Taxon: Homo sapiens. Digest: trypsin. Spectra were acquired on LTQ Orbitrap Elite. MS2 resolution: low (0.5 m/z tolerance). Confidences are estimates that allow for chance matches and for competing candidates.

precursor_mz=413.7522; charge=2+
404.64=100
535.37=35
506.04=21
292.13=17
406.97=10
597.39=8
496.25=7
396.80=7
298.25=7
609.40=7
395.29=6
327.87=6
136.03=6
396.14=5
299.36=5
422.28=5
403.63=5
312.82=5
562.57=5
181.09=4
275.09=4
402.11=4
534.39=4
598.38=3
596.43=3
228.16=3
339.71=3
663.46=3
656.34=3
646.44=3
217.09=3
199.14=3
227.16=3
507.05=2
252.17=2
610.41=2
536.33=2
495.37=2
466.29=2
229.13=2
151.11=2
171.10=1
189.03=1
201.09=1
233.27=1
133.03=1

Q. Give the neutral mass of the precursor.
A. 825.490 Da, from (m/z − 1.00728) × 2.

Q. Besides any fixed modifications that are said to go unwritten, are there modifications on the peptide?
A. Yes, a SILAC label on K7.

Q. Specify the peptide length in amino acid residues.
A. 7 residues long.

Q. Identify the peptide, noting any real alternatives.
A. YQIAVTK(+4.03)
Conf.: probable, 90%
Close rivals: YQLAVTK(+4.03) - unlikely, 5%
The sequence fits with Ile and with Leu.

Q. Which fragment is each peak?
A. {"y1": 151.11, "y2": 252.17, "b2-NH3": 275.09, "b2": 292.13, "parent-H2O^2": 404.64, "y4": 422.28, "y5": 535.37, "y5+i": 536.33, "y6-NH3": 646.44, "y6": 663.46}